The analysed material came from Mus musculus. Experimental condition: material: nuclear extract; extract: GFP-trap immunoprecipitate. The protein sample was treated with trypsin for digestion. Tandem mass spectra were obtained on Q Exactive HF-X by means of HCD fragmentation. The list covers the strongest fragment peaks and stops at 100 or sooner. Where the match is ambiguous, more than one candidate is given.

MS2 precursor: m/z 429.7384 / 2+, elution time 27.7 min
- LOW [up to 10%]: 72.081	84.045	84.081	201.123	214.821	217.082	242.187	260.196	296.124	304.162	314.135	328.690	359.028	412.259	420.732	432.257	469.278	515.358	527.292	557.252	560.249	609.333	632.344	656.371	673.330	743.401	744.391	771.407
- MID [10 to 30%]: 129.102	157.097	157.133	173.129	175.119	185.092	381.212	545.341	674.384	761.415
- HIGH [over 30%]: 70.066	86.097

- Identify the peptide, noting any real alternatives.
  1. PSELKER [near certain, 99%]

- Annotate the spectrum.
  70.066,imm. P
84.045,imm. E-H2O
84.081,imm. K-NH3
86.097,imm. L/I
157.097,a2
175.119,y1
185.092,b2
217.082,int. SE
242.187,int. LK
296.124,b3-H2O
304.162,y2
314.135,b3
328.690,y5-H2O^2+
381.212,y6^2+
420.732,precursor-H2O^2+
432.257,y3
545.341,y4
656.371,y5-H2O
674.384,y5
743.401,y6-H2O
744.391,y6-NH3
761.415,y6

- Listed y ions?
  y1, y2, y3, y4, y5 and y6.

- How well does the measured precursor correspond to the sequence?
  Theory gives m/z 429.7376; the error is then +1.8 ppm.

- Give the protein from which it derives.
  Serine/arginine repetitive matrix protein 2 (Srrm2, Q8BTI8), residues 1126 to 1132.